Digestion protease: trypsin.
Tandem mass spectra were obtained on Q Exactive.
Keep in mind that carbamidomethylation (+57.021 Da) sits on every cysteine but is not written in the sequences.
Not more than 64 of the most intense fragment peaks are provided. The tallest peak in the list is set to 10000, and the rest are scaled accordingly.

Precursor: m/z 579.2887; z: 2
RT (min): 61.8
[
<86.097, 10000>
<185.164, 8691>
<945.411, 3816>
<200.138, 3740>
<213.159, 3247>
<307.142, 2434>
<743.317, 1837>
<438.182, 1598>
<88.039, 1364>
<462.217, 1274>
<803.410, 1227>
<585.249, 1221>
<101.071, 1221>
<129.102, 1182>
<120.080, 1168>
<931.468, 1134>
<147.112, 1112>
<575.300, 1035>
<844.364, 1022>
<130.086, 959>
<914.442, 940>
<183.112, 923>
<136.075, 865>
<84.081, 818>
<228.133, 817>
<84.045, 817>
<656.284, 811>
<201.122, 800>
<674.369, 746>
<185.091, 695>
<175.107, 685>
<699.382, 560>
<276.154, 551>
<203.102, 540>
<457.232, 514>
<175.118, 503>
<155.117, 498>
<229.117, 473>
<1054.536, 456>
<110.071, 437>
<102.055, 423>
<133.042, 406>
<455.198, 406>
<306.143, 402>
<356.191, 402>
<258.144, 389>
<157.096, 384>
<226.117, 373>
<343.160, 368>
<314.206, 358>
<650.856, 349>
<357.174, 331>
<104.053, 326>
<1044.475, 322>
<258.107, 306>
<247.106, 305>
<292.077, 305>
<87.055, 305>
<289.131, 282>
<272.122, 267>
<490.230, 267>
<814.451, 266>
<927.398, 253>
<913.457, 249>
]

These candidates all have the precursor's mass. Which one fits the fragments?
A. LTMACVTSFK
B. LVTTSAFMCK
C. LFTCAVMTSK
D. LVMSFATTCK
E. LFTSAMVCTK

Pick B, LVTTSAFMCK.

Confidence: 0.99
Labelled peaks: {"K-17 immonium": 84.081, "L/I immonium": 86.097, "M immonium": 104.053, "F immonium": 120.080, "y1-18": 129.102, "y1-17": 130.086, "C(cam) immonium": 133.042, "y1": 147.112, "int TT-28": 175.107, "int VT-18": 183.112, "int TT-18": 185.091, "a2": 185.164, "int VT": 201.122, "int TT": 203.102, "b2": 213.159, "y2-18": 289.131, "int MC": 292.077, "int SAF": 306.143, "y2": 307.142, "b3": 314.206, "y3": 438.182, "y4": 585.249, "y5": 656.284, "y6": 743.317, "y7": 844.364, "y8-18": 927.398, "y8": 945.411, "y9": 1044.475}
Probable second peptide in the scan: NLQEVLGEEK/2 at m/z 579.80, with b2 228.133, y2 276.154, b3 356.191, y4 462.217, y5 575.300, y6 674.369, y7 803.410, y8 931.468